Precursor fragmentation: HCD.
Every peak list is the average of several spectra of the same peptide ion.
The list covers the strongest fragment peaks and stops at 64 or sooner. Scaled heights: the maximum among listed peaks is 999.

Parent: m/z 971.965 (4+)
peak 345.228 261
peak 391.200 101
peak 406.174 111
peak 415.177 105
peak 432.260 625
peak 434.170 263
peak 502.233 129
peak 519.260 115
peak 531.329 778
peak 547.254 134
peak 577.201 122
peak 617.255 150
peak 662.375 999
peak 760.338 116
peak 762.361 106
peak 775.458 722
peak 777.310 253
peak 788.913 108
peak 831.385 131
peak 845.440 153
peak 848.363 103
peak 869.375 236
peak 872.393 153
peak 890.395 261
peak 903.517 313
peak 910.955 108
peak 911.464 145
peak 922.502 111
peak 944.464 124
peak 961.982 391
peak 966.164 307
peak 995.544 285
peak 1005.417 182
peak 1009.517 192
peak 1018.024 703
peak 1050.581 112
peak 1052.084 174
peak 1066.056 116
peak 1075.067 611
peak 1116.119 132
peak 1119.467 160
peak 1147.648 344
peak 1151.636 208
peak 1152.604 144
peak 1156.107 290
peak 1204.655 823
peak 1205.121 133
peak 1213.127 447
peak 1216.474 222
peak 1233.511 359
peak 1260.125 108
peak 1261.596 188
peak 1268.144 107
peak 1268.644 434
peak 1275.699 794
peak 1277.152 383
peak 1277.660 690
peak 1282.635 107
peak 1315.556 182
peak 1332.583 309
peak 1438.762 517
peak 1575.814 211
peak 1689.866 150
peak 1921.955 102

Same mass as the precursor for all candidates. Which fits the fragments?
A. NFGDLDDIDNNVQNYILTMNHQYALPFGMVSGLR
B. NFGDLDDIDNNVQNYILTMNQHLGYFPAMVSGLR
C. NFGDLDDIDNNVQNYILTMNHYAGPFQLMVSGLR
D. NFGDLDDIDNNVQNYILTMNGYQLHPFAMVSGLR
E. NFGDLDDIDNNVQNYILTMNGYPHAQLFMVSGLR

It is C, NFGDLDDIDNNVQNYILTMNHYAGPFQLMVSGLR. Matched b and y ions stand at 23 for A, 21 for B, 28 for C, 21 for D and 23 for E.

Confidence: almost certain
Annotated peaks: y3+ (345.228), internal NYI (391.200), a4+ (406.174), internal NHY (415.177), y4+ (432.260), b4+ (434.170), a5+ (519.260), y5+ (531.329), b5+ (547.254), y6+ (662.375), y7+ (775.458), b7+ (777.310), y15++ (845.440), b8-H2O+ (872.393), b8+ (890.395), y8+ (903.517), y16++ (910.955), y16++ iso1 (911.464), b9+ (1005.417), y18-NH3++ (1009.517), y18++ (1018.024), y9+ (1050.581), y19-NH3++ (1066.056), b10+ (1119.467), y10+ (1147.648), y20++ (1156.107), y11+ (1204.655), y21++ (1213.127), b11-NH3+ (1216.474), b11+ (1233.511), y22-H2O++ (1268.144), y22-NH3++ (1268.644), y12+ (1275.699), y22++ (1277.152), y22++ iso1 (1277.660), b12-NH3+ (1315.556), b12+ (1332.583), y13+ (1438.762), y14+ (1575.814), y15+ (1689.866), y17+ (1921.955)